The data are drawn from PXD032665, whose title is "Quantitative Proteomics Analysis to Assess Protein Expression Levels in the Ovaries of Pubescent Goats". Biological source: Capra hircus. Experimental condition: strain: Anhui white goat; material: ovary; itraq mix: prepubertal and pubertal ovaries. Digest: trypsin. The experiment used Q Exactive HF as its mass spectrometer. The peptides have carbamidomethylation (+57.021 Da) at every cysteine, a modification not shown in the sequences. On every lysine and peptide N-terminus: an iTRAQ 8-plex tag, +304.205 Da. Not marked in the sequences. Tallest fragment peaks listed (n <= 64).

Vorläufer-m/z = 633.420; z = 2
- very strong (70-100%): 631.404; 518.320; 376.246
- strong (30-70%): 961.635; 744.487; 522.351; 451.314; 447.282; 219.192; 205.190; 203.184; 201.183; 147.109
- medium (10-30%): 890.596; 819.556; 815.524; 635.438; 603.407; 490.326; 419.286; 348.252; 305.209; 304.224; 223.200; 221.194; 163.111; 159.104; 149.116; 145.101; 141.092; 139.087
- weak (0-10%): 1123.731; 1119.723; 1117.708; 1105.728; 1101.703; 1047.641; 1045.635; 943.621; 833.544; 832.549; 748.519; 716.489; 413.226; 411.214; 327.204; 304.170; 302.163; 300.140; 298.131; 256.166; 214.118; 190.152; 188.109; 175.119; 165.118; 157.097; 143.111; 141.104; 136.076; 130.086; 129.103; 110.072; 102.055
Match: AAAILAK
Estimated confidence: 0.65
Competing matches: AAALLAK, probability 0.35
Neutral mass: 1264.825 Da
Annotated peaks (first sequence): 256.17 (internal AAI), 305.21 (whole tag), 348.25 (a1), 376.25 (b1), 419.29 (a2), 447.28 (b2), 451.31 (y1), 490.33 (a3), 518.32 (b3), 522.35 (y2), 603.41 (a4), 631.40 (b4), 635.44 (y3), 716.49 (a5), 744.49 (b5), 748.52 (y4), 815.52 (b6), 819.56 (y5), 890.60 (y6)